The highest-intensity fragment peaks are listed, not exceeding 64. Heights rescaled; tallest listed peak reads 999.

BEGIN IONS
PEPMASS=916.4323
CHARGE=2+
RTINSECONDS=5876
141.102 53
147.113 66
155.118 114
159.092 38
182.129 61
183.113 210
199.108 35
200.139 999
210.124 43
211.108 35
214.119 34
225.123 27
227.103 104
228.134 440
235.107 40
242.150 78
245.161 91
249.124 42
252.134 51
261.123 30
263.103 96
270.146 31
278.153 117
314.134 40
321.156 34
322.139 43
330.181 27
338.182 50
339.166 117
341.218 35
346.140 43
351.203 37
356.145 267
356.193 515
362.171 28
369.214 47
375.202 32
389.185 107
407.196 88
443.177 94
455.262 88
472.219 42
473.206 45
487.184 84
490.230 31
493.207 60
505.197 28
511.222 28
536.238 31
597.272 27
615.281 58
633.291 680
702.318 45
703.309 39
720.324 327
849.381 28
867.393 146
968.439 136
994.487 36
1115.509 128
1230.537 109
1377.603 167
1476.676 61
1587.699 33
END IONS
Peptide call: NIQVFDFTFSPEEMK
Confidence: very high, 99%
Competing matches: nothing close
Elemental formula: C84H122N18O26S | Calculated mass: 1830.8498 Da | Mass error: +0.1 ppm | Bonds covered: 13 of 14 | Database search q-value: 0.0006 | Observed mass: 1830.850 Da | Peptide ends: one end was not made by the enzyme
Fragment assignments: 147.113 y1+; 199.108 internal PE-CO; 200.139 a2+; 210.124 b2-H2O+; 211.108 b2-NH3+; 227.103 internal PE; 228.134 b2+; 235.107 internal FS; 242.150 internal IQ; 249.124 internal FT; 263.103 internal FD; 278.153 y2+; 314.134 internal SPE; 338.182 b3-H2O+; 339.166 b3-NH3+; 341.218 internal IQV; 356.145 internal PEE; 356.193 b3+; 362.171 internal VFD; 375.202 internal QVF; 389.185 y3-H2O+; 407.196 y3+; 443.177 internal SPEE; 455.262 b4+; 487.184 internal PEEM; 490.230 internal QVFD; 511.222 internal FDFT; 536.238 y4+; 615.281 y5-H2O+; 633.291 y5+; 702.318 y6-H2O+; 720.324 y6+; 849.381 y7-H2O+; 867.393 y7+; 968.439 y8+; 1115.509 y9+; 1230.537 y10+; 1377.603 y11+; 1476.676 y12+; 1587.699 y13-NH3+

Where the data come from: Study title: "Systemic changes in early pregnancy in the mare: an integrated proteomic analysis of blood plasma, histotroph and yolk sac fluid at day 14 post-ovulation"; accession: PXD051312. The sample was taken from Equus caballus. Digestion was done with trypsin. Fragmentation mode: HCD.